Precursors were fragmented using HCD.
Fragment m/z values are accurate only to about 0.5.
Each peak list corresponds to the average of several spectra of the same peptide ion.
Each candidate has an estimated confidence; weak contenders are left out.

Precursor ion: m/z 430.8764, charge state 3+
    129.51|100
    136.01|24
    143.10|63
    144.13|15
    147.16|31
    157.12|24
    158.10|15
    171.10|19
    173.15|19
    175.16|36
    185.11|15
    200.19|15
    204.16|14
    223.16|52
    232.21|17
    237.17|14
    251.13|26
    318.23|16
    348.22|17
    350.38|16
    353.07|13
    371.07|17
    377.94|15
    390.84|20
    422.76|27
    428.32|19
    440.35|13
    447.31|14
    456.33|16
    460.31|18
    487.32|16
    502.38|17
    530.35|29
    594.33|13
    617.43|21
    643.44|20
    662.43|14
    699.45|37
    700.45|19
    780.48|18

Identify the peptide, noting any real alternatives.
1. PSYVHIM[Oxidation]ENGK (99%)

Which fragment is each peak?
136.01: Y immonium, 147.16: y1+, 157.12: a2+, 185.11: b2+, 204.16: y2+, 318.23: y3+, 348.22: b3+, 422.76: y7++ or b7++, 447.31: y4+ or b4+, 487.32: b8++, 594.33: y5+

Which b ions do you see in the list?
b2, b3 and b8.

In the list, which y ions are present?
y1, y2, y3 and y5.

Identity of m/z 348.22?
m/z 348.22 is b3+: the first 3 residues (PSY), charge 1+.